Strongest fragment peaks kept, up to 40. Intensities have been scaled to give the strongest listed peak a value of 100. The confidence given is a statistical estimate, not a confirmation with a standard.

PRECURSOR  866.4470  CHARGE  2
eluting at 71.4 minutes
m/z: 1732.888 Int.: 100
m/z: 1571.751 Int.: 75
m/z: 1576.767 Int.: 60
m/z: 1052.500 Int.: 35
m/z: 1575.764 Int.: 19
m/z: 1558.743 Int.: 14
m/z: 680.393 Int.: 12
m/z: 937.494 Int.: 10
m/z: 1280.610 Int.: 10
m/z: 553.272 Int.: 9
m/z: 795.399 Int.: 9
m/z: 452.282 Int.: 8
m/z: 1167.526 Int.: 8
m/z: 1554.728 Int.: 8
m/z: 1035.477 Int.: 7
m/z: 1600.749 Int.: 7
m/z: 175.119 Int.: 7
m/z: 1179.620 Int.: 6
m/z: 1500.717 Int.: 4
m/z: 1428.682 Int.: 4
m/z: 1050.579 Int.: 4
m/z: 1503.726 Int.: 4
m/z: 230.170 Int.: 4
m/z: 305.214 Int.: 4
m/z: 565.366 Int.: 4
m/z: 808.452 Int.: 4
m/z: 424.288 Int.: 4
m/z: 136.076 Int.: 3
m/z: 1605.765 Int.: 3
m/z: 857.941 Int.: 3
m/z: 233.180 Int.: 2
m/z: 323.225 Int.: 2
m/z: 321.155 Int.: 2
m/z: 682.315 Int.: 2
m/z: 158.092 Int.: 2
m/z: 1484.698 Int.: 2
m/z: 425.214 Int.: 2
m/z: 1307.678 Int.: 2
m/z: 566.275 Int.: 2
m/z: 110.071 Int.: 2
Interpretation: [+304.2071]-FLDQELEQSYR
Est. probability: 0.99
Other contenders: nothing close
Mods: a TMTpro tag on the N-terminus | Molecular formula: C71[13C]7H119N17[15N]2O25 | Bonds covered: 9 of 10 | Peptide ends: one end was not made by the enzyme | Residues whose order the peaks leave open: S9-Y10
Fragment ions: 1052.500 y_8; 680.393 b_3; 937.494 b_5; 1280.610 y_10; 553.272 y_4; 795.399 y_6; 452.282 b_1; 1167.526 y_9; 1035.477 y_8-NH3; 175.119 y_1; 1179.620 b_7; 1050.579 b_6; 305.214 intact tag; 565.366 b_2; 808.452 b_4; 424.288 a_1; 136.076 imm. Y; 857.941 p-NH3(2+); 321.155 y_2-NH3; 682.315 y_5; 158.092 y_1-NH3; 425.214 y_3; 1307.678 b_8

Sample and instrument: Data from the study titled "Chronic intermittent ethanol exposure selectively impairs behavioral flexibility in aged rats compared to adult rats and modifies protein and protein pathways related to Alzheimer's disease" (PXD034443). Species of origin: Rattus norvegicus. Sample details: material: hippocampus; time: young adult (8 weeks old at start); tmt mix: ethanol gavage and water gavage rats; fraction: 20. The digesting enzyme was trypsin. MS instrument: Q Exactive HF.